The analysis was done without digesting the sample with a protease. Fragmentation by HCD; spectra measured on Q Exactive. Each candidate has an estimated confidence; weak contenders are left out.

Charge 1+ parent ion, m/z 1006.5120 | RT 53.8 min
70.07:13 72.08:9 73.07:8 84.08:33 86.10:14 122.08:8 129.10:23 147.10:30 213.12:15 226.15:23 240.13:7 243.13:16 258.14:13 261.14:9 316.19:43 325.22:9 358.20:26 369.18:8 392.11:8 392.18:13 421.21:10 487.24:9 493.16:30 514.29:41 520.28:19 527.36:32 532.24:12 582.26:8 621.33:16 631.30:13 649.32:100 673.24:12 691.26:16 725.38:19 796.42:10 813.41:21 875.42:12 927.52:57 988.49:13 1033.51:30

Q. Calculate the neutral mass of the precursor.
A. 1005.505 Da, which is the difference m/z − 1.00728 multiplied by 1.

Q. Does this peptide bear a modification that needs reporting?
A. No reportable modification.

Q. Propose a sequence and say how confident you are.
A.
1. KEYVEPEL (prob. 99%)

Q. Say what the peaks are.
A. 261.14 -> y2, 358.20 -> y3, 487.24 -> y4, 258.14 -> b2, 421.21 -> b3, 520.28 -> b4, 649.32 -> b5, 875.42 -> b7, 243.13 -> y2-H2O, 621.33 -> a5, 988.49 -> prec-H2O, 392.18 -> internal-EYV, 70.07 -> imm(P), 72.08 -> imm(V), 84.08 -> imm(K-NH3), 86.10 -> imm(L/I)

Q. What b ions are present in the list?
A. b2, b3, b4, b5 and b7.

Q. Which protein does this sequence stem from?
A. Transcription elongation factor SPT6 (SUPT6H, Q7KZ85), residues 381 to 388.

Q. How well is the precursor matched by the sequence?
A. theoretical_mz=1006.5092; error=+2.8 ppm.